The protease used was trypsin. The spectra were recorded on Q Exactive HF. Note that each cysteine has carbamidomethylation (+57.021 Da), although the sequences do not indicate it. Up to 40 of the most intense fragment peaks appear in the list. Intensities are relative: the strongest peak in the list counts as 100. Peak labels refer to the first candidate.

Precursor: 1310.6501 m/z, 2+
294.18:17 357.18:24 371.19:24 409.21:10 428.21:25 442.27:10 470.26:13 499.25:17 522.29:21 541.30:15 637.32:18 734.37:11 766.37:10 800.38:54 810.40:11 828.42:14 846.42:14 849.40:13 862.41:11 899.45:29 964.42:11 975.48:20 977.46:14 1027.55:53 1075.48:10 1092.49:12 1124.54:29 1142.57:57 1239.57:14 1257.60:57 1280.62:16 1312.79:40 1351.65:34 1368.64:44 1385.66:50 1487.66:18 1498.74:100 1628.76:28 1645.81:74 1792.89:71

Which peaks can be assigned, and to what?
y2 = 294.18 | int. LQD = 357.18 | b4 = 371.19 | y3 = 409.21 | b5 = 470.26 | y4 = 522.29 | b6 = 541.30 | y5 = 637.32 | y6 = 800.38 | b9-H2O = 810.40 | b9 = 828.42 | y7 = 899.45 | b10 = 975.48 | y8 = 1027.55 | y9 = 1142.57 | y10 = 1257.60 | y11-NH3 = 1368.64 | y11 = 1385.66 | y12 = 1498.74 | y13 = 1645.81 | y14 = 1792.89

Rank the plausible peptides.
IAADVAASEFFLQDDKVYDLDFK
Reliability: 99%
Could also be: none

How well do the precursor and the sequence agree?
We calculate m/z 1310.6445, so the error is +4.3 ppm.

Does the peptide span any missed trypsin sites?
1, namely after K16.